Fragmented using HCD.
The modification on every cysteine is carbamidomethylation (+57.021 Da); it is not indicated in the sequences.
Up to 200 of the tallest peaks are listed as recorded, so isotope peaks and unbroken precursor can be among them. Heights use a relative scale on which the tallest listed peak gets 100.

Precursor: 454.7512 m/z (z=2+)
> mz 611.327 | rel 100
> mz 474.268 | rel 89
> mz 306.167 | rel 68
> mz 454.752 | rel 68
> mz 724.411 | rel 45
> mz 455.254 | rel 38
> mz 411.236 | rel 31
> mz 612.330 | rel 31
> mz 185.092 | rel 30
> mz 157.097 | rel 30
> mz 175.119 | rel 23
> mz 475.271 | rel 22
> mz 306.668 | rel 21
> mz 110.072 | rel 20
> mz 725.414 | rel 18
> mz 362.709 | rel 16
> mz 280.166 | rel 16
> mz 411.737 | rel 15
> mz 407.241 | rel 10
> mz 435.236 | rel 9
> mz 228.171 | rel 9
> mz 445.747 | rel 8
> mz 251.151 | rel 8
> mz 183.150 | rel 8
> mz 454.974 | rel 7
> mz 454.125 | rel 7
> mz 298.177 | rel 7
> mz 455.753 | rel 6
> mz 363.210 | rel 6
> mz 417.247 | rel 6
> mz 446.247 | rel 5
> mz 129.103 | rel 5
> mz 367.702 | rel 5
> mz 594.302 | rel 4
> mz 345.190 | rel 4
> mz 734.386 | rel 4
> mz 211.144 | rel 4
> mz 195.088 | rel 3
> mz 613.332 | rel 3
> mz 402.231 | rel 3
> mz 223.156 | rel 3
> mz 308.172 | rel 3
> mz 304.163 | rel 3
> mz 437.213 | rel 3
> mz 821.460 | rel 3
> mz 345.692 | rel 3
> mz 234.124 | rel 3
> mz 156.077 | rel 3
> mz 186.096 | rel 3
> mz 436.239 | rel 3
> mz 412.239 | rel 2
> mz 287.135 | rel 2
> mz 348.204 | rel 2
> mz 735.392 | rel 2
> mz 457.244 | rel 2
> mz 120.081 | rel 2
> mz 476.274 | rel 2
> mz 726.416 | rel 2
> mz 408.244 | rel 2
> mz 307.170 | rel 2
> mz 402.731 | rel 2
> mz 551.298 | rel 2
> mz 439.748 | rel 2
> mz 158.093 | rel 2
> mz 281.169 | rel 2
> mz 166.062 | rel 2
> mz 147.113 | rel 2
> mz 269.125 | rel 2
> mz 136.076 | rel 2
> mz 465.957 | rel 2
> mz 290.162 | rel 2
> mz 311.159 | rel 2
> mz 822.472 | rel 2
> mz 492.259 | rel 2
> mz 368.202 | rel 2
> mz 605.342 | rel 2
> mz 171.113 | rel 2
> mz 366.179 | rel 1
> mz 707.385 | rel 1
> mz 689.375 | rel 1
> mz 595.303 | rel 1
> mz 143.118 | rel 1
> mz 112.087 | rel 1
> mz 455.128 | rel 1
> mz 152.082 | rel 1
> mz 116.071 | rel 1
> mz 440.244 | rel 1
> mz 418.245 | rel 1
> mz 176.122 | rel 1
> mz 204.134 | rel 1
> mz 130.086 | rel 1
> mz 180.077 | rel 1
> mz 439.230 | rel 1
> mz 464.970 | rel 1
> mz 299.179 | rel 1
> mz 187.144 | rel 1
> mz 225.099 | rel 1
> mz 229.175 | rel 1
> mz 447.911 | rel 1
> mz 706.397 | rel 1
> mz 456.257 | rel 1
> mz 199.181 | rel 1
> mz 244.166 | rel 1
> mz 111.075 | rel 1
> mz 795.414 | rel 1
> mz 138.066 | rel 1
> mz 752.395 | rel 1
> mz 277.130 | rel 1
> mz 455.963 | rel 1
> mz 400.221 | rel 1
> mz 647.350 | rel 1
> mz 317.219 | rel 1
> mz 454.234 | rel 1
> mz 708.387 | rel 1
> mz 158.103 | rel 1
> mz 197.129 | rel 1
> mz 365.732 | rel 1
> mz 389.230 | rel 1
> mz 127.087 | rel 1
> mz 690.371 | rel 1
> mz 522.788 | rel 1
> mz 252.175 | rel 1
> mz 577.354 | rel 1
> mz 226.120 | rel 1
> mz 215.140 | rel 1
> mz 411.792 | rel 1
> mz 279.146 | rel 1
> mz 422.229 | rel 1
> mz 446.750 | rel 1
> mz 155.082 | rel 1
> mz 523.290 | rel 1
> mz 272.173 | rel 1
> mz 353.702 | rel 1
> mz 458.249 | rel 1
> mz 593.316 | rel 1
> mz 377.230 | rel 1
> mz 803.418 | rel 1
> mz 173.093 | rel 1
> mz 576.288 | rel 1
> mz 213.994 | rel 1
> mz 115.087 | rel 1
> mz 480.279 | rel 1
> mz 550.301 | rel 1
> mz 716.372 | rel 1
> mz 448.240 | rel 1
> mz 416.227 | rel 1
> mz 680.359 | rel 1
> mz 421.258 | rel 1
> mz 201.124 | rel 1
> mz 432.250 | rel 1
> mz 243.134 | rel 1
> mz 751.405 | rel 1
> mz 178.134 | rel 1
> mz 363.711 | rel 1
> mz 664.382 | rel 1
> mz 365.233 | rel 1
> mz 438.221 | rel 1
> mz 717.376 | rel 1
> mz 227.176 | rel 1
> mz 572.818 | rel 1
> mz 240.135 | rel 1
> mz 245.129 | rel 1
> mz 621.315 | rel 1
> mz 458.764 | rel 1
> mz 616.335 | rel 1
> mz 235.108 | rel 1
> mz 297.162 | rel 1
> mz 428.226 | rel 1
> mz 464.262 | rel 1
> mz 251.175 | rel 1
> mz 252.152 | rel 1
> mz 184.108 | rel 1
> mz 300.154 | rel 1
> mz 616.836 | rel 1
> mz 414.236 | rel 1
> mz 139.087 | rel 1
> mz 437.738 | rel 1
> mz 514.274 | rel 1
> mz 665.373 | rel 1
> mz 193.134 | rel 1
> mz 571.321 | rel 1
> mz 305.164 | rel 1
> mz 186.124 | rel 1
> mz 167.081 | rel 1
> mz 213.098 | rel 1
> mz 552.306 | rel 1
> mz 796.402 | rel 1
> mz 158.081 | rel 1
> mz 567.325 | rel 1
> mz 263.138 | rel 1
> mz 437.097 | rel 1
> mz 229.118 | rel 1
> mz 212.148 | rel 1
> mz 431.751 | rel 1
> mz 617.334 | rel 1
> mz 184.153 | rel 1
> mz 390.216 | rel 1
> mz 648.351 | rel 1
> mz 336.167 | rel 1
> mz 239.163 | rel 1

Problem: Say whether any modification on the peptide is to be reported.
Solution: None.

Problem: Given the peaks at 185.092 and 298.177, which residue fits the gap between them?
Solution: Gap of 113.085 observed, consistent with residue mass 113.084 for leucine or isoleucine (L/I).

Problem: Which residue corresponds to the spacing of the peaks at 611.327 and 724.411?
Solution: The residue mass of leucine or isoleucine (L/I) is 113.084, which matches the gap of 113.084.

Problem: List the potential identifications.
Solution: SPLHGLER [firm]

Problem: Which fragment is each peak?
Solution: 110.072 = Imm-H, 111.075 = Imm-H M+1, 112.087 = Imm-R-17, 143.118 = internal GL-28, 157.097 = a2, 158.093 = y1-17, 158.103 = a2 M+1, 167.081 = b2-18, 171.113 = internal GL, 175.119 = y1, 176.122 = y1 M+1, 183.150 = internal PL-28, 184.153 = internal PL-28 M+1, 185.092 = b2, 186.096 = b2 M+1, 195.088 = internal HG, 211.144 = internal PL, 212.148 = internal PL M+1, 215.140 = internal LE-28, 223.156 = internal LH-28, 243.134 = internal LE, 251.151 = internal LH, 252.152 = internal LH M+1, 280.166 = b3-18, 281.169 = b3-18 M+1, 287.135 = y2-17, 297.162 = y5-18^2, 298.177 = b3, 299.179 = b3 M+1, 300.154 = internal GLE, 304.163 = y2, 305.164 = y2 M+1, 306.167 = y5^2, 306.668 = y5^2 M+1, 307.170 = y5^2 M+2, 308.172 = internal LHG, 348.204 = internal PLH, 353.702 = y6-18^2, 362.709 = y6^2, 363.210 = y6^2 M+1, 363.711 = y6^2 M+2, 400.221 = y3-17, 402.231 = y7-18^2, 402.731 = y7-18^2 M+1, 407.241 = a4, 408.244 = a4 M+1, 411.236 = y7^2, 411.737 = y7^2 M+1, 412.239 = y7^2 M+2, 417.247 = y3, 421.258 = internal LHGL, 435.236 = b4, 436.239 = b4 M+1, 437.213 = internal HGLE, 445.747 = precursor-18^2, 446.247 = precursor-18^2 M+1, 446.750 = precursor-18^2 M+2, 454.752 = precursor^2, 455.254 = precursor^2 M+1, 455.753 = precursor^2 M+2, 456.257 = y4-18, 457.244 = y4-17, 458.249 = y4-17 M+1, 464.262 = a5, 474.268 = y4, 475.271 = y4 M+1, 476.274 = y4 M+2, 492.259 = b5, 593.316 = y5-18, 594.302 = y5-17, 595.303 = y5-17 M+1, 605.342 = b6, 611.327 = y5, 612.330 = y5 M+1, 613.332 = y5 M+2, 647.350 = internal PLHGLE, 648.351 = internal PLHGLE M+1, 706.397 = y6-18, 707.385 = y6-17, 708.387 = y6-17 M+1, 716.372 = b7-18, 717.376 = b7-18 M+1, 724.411 = y6, 725.414 = y6 M+1, 726.416 = y6 M+2, 734.386 = b7, 735.392 = b7 M+1, 821.460 = y7